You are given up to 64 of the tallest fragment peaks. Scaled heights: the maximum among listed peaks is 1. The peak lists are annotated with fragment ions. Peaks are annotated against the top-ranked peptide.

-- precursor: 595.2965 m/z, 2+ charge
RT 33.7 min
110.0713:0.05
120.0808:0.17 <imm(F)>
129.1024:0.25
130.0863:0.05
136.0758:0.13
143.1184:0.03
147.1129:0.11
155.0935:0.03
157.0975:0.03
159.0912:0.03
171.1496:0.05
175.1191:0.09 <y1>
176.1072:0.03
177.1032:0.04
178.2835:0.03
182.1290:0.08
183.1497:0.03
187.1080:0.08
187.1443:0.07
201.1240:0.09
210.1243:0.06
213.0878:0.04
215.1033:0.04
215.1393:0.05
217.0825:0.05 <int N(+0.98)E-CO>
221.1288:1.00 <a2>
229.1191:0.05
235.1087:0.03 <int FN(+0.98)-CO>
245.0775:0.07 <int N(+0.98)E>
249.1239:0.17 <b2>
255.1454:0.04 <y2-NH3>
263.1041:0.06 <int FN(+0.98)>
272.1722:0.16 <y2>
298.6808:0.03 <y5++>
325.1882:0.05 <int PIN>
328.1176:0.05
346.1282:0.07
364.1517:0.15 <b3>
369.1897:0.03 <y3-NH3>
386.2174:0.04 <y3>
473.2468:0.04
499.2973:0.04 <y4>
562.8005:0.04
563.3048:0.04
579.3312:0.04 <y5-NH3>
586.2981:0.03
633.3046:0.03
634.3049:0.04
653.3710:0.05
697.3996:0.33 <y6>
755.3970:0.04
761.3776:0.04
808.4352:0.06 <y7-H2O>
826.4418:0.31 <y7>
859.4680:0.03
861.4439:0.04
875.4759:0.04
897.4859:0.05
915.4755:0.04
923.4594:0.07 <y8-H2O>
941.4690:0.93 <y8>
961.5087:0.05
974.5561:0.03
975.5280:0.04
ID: TFN(+0.98)ETPINPR
Confidence in the match: secure
Elemental formula: C52H80N14O18 | Precursor mass error: +0.8 ppm | Cleavages seen: 8 of 9 | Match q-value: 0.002

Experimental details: Conditions of this sample: organism: Pseudodiploria clivosa; material: coral nubbin (tissue with skeleton). Digestion of the proteins employed trypsin. The instrument was Orbitrap Fusion Lumos.